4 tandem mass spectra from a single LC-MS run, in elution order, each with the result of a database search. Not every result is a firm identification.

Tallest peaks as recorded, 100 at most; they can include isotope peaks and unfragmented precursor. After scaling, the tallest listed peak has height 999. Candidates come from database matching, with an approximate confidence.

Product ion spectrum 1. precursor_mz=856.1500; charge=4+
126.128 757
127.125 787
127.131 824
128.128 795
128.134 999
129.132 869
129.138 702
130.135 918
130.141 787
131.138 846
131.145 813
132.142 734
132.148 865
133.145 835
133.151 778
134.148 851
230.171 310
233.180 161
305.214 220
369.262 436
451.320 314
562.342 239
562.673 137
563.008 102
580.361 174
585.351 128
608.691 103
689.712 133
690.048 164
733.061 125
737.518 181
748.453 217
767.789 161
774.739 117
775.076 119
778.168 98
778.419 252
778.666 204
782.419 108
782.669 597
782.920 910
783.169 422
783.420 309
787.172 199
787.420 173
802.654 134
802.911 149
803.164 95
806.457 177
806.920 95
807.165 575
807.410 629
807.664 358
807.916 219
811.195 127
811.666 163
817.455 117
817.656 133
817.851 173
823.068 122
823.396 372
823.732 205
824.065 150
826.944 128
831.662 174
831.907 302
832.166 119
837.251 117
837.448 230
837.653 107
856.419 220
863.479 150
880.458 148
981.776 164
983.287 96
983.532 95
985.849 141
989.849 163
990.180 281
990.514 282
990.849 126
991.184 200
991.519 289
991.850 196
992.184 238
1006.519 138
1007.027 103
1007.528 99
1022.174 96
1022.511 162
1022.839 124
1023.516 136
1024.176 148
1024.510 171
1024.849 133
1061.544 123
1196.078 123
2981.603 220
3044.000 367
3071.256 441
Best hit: (+304.21)-K(+304.21)PESSK(+304.21)DS(+79.97)S(+79.97)EDES(+79.97)GPEEK(+304.21)
Estimated probability: 25%
Runners-up: (+304.21)-K(+304.21)PESS(+79.97)K(+304.21)DS(+79.97)SEDES(+79.97)GPEEK(+304.21) (10%); (+304.21)-K(+304.21)PES(+79.97)SK(+304.21)DS(+79.97)SEDES(+79.97)GPEEK(+304.21) (10%); (+304.21)-K(+304.21)PES(+79.97)SK(+304.21)DSS(+79.97)EDES(+79.97)GPEEK(+304.21) (10%)
Same sequence; the site is what is uncertain.
Fragment annotation under the best match:
126.128,tag reporter
127.125,tag reporter
127.131,tag reporter
128.128,tag reporter
128.134,tag reporter
129.132,tag reporter
129.138,tag reporter
130.135,tag reporter
130.141,tag reporter
131.138,tag reporter
131.145,tag reporter
132.142,tag reporter
132.148,tag reporter
133.145,tag reporter
133.151,tag reporter
134.148,tag reporter
305.214,intact tag
369.262,b1++
451.320,y1
562.342,b7+++
562.673,b7+++ M+1
563.008,b7+++ M+2
580.361,y2
737.518,b1
806.457,y4
831.662,p-H3PO4++++
831.907,p-H3PO4++++ M+1
863.479,y5
1061.544,y7-H3PO4

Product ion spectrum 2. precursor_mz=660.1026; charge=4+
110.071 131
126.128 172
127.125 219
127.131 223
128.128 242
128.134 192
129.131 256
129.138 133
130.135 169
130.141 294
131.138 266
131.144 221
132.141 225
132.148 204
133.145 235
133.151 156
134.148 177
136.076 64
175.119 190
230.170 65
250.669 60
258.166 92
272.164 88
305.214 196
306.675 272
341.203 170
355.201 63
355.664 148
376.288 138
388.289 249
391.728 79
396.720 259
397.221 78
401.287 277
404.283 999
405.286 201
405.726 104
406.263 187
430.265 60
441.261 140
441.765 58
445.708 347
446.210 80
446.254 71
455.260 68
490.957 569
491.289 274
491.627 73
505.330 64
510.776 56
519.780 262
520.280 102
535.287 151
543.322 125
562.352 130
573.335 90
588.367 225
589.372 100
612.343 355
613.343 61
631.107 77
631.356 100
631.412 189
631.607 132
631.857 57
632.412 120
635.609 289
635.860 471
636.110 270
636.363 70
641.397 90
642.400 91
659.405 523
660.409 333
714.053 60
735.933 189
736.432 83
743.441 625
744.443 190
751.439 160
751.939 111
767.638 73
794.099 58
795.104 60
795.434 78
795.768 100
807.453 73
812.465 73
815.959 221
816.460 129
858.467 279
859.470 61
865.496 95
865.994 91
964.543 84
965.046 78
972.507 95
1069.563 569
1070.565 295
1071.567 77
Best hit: (+304.21)-THS(+79.97)PTVEK(+304.21)PNN(+0.98)GLGDIIR
Estimated probability: 90%
Calculated monoisotopic mass: 2636.3820 Da
Precursor error: -0.3 ppm
Bond coverage: 13 of 17
Species: Mus musculus
Fragment annotation:
110.071,immonium H
126.128,tag reporter
127.125,tag reporter
127.131,tag reporter
128.128,tag reporter
128.134,tag reporter
129.131,tag reporter
129.138,tag reporter
130.135,tag reporter
130.141,tag reporter
131.138,tag reporter
131.144,tag reporter
132.141,tag reporter
132.148,tag reporter
133.145,tag reporter
133.151,tag reporter
134.148,tag reporter
175.119,y1
272.164,b2++
305.214,intact tag
306.675,b3-H3PO4++
355.201,b4-H3PO4++
355.664,b3++
401.287,y3
405.726,b5-H3PO4++
406.263,b1
445.708,b5-H2O++
446.210,b5-H2O++ M+1
455.260,b6-H3PO4++
519.780,b7-H3PO4++
520.280,b7-H3PO4++ M+1
535.287,y10++
543.322,b2
562.352,int. EK(+304.21)
573.335,y5
612.343,b3-H3PO4
613.343,b3-H3PO4 M+1
635.609,p-H3PO4++++
635.860,p-H3PO4++++ M+1
636.110,p-H3PO4++++ M+2
636.363,p-H3PO4++++ M+3
641.397,int. EK(+304.21)P-H2O
659.405,int. EK(+304.21)P
660.409,int. EK(+304.21)P M+1
735.933,b8-H3PO4++
736.432,b8-H3PO4++ M+1
743.441,y7
744.443,y7 M+1
751.439,y11++
751.939,y11++ M+1
815.959,y12++
816.460,y12++ M+1
858.467,y8
859.470,y8 M+1
865.496,y13++
865.994,y13++ M+1
964.543,y15++
965.046,y15++ M+1
972.507,y9
1069.563,y10
1070.565,y10 M+1
1071.567,y10 M+2

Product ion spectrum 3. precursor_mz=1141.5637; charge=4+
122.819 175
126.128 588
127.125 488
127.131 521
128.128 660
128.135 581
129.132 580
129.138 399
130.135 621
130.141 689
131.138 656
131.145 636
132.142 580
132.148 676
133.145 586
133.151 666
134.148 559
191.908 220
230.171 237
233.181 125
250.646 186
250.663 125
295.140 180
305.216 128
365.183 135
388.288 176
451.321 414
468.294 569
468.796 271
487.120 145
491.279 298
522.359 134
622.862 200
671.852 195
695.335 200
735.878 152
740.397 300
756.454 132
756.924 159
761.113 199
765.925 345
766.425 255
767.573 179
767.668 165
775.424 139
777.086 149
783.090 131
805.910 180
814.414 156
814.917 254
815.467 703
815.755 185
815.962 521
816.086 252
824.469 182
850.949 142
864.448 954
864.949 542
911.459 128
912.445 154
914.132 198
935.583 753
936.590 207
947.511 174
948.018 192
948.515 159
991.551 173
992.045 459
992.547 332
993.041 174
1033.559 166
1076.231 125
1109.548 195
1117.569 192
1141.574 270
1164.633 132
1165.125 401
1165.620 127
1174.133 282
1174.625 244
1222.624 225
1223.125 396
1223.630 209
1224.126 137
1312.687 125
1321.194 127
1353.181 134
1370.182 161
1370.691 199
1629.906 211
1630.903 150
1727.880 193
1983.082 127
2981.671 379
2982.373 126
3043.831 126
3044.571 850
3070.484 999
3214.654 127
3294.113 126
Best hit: (+304.21)-EK(+304.21)S(+79.97)PPDQSAVPNT(+79.97)PPST(+79.97)PVK(+304.21)LEEAGDGC(+57.02)AK(+304.21)
Estimated probability: 60%
Runners-up: (+304.21)-EK(+304.21)S(+79.97)PPDQSAVPNT(+79.97)PPS(+79.97)TPVK(+304.21)LEEAGDGC(+57.02)AK(+304.21) (25%)
Same sequence; the site is what is uncertain.
Fragment annotation under the best match:
126.128,tag reporter
127.125,tag reporter
127.131,tag reporter
128.128,tag reporter
128.135,tag reporter
129.132,tag reporter
129.138,tag reporter
130.135,tag reporter
130.141,tag reporter
131.138,tag reporter
131.145,tag reporter
132.142,tag reporter
132.148,tag reporter
133.145,tag reporter
133.151,tag reporter
134.148,tag reporter
305.216,intact tag
451.321,y1
468.294,b3-H3PO4++
468.796,b3-H3PO4++ M+1
522.359,y2
622.862,b6-H3PO4++
671.852,b6++
735.878,b7++
765.925,b9-H3PO4++
766.425,b9-H3PO4++ M+1
805.910,b9-H2O++
814.917,b9++
815.467,b10-H3PO4++
815.962,b10-H3PO4++ M+1
864.448,b10++
864.949,b10++ M+1
911.459,y6
935.583,b3-H3PO4
936.590,b3-H3PO4 M+1
991.551,y13++
1033.559,b3
1222.624,y17++
1223.125,y17++ M+1
1223.630,y17++ M+2
1224.126,y17++ M+3
1629.906,b10-H3PO4
1630.903,b10-H3PO4 M+1
1727.880,b10

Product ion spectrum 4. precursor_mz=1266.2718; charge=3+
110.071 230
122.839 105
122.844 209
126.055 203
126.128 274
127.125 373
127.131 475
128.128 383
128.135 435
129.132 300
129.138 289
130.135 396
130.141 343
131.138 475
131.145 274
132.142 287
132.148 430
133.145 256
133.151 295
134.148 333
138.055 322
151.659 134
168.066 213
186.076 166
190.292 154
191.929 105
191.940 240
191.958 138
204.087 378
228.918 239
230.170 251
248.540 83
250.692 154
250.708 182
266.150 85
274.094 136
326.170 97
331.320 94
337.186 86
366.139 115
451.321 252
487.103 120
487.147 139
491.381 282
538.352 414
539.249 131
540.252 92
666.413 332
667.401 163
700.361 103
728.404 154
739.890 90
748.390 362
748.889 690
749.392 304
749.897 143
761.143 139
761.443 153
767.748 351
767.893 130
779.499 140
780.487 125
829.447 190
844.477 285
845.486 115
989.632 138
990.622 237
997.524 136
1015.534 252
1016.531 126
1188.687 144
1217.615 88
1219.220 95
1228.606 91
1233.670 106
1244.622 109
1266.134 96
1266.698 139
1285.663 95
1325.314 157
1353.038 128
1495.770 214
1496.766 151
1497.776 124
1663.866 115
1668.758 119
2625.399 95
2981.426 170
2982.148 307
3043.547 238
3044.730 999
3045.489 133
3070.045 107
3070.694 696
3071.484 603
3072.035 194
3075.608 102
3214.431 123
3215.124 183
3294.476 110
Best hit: (+304.21)-GHTQTWPDTSS(+79.97)PEVM(+15.99)QTQVES(+79.97)PLLQSK(+304.21) as its M+1 isotope
Estimated probability: 55%
Runners-up: (+304.21)-GHTQTWPDTS(+79.97)SPEVM(+15.99)QTQVES(+79.97)PLLQSK(+304.21) as its M+1 isotope (15%); (+304.21)-GHTQTWPDTSSPEVM(+15.99)QT(+79.97)QVES(+79.97)PLLQSK(+304.21) as its M+1 isotope (10%); (+304.21)-GHTQTWPDT(+79.97)SSPEVM(+15.99)QTQVES(+79.97)PLLQSK(+304.21) as its M+1 isotope (5%)
Same sequence; the site is what is uncertain.
Species: Mus musculus
Fragment annotation under the best match:
110.071,immonium H
126.128,tag reporter
127.125,tag reporter
127.131,tag reporter
128.128,tag reporter
128.135,tag reporter
129.132,tag reporter
129.138,tag reporter
130.135,tag reporter
130.141,tag reporter
131.138,tag reporter
131.145,tag reporter
132.142,tag reporter
132.148,tag reporter
133.145,tag reporter
133.151,tag reporter
134.148,tag reporter
451.321,y1
538.352,y2
666.413,y3
728.404,b4
748.390,y10-NH3++
748.889,y10-NH3++ M+1
749.392,y10-NH3++ M+2
749.897,y10-NH3++ M+3
779.499,y4
829.447,b5
989.632,y6
997.524,b6-H2O
1015.534,b6
1016.531,b6 M+1
1285.663,y8
1495.770,y10-NH3
1496.766,y10-NH3 M+1
1497.776,y10-NH3 M+2

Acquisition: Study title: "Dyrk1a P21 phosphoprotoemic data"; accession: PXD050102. This one is from Mus musculus. Whole brains snap-frozen, trypsin-digested, fractionated by solid-phase extraction; phosphopeptides enriched by site-specific antibody immunoaffinity (protein A beads); LC-MS/MS on Orbitrap Fusion. The sample: material: whole brain; time: postnatal day 21; extract: phosphopeptide immunoaffinity enrichment. The peptides result from digestion with trypsin. The mass spectrometer used was Orbitrap Fusion, with HCD as the fragmentation method.